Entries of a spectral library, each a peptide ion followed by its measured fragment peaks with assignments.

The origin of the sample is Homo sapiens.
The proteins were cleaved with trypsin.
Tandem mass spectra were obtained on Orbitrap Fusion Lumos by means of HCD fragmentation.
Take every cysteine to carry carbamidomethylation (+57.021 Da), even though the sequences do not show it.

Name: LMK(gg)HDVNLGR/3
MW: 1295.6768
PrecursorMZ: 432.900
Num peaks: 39
120.080 27
122.063 6
126.924 6
129.066 6
129.102 31
136.076 14
137.920 6
139.337 7
141.101 21
147.113 14
169.132 20
175.118 20 y1
178.218 100
178.233 8
201.123 10
217.135 9 a2
240.170 10
271.140 11
275.029 9
277.194 22
284.139 11
289.200 9
326.129 9
329.683 9
330.182 9
345.223 11 y3
375.226 11
389.251 10
405.712 17 y7 2+
447.237 9
459.269 11 y4
498.275 19
526.784 12 y8 2+
558.337 14 y5
564.293 13
658.355 13
673.365 20 y6
682.332 11
810.426 18 y7
Est. probability: 99%